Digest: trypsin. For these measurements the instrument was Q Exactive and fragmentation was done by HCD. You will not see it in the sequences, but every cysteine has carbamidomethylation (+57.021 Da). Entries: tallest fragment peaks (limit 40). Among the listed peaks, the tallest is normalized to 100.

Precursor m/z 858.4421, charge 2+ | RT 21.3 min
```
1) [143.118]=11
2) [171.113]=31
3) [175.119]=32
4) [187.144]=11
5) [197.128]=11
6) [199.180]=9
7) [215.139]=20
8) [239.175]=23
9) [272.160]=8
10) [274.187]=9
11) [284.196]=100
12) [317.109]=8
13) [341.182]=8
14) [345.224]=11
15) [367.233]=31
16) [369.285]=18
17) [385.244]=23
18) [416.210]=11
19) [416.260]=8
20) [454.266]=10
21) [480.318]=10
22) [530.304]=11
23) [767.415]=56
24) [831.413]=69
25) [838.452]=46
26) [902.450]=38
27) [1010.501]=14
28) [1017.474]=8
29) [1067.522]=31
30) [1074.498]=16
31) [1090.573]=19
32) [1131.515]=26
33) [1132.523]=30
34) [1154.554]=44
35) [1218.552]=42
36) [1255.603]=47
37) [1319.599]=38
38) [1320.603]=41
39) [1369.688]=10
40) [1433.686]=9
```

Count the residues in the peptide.
18 amino acid residues.

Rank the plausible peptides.
IGILTSGGDAPGM(ox)NAAVR
Conf.: near certain

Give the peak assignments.
m/z 143.118: a2
m/z 171.113: b2
m/z 175.119: y1
m/z 187.144: LT-CO internal
m/z 197.128: LT-H2O internal
m/z 215.139: LT internal
m/z 274.187: y2
m/z 284.196: b3
m/z 317.109: SGGD internal
m/z 345.224: y3
m/z 385.244: GILT internal
m/z 416.260: y4
m/z 480.318: b5-H2O
m/z 530.304: y5
m/z 767.415: y8-CH4SO
m/z 831.413: y8
m/z 838.452: y9-CH4SO
m/z 902.450: y9
m/z 1010.501: y11-CH4SO
m/z 1017.474: y10
m/z 1067.522: y12-CH4SO
m/z 1074.498: y11
m/z 1131.515: y12
m/z 1132.523: y12 M+1
m/z 1154.554: y13-CH4SO
m/z 1218.552: y13
m/z 1255.603: y14-CH4SO
m/z 1319.599: y14
m/z 1320.603: y14 M+1

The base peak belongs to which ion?
Peak m/z 284.196 -> b3: the first 3 residues (IGI), charge 1+.